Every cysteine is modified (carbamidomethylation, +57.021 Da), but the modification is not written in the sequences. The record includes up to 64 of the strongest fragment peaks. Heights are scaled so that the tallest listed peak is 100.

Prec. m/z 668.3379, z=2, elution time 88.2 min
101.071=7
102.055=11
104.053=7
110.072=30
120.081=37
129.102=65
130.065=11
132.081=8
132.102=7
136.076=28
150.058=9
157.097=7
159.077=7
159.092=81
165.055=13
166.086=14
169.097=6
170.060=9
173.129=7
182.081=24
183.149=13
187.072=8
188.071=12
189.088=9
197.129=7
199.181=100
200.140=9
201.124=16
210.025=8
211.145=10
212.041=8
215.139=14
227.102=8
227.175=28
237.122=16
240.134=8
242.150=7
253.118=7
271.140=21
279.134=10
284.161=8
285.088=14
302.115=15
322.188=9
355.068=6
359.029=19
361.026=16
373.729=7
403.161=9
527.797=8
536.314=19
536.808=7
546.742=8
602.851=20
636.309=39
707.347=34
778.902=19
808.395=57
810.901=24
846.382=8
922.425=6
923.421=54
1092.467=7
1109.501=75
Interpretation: LIWDTAGQERF
Confidence: almost certain
Alternatives: none
Modifications: none
Formula: C61H90N16O18
Calculated monoisotopic mass: 1334.6619 Da
Backbone bonds with an ion: 7 of 10
Precursor neutral mass: 1334.661 Da
Order taken from the database: G7-E9
Peak annotations: {"199.18": "a2", "159.09": "W immonium", "1109.50": "y9", "808.40": "y7", "923.42": "y8", "636.31": "y5", "120.08": "F immonium", "707.35": "y6", "227.18": "b2", "302.12": "int(WD)", "166.09": "y1", "102.06": "E immonium", "322.19": "y2", "403.16": "int(WDT)", "546.74": "y9-NH3 2+", "101.07": "Q immonium", "1092.47": "y9-NH3"}

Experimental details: This sample is of Homo sapiens origin. Conditions of this sample: material: prefrontal cortex, sarkosyl-insoluble filament extract; clinical group: FTLD-TDP type C; extract: sarkosyl-insoluble, chymotrypsin digest; fraction: 3. Protein digestion was performed with chymotrypsin. Measured on Q Exactive Plus (HCD).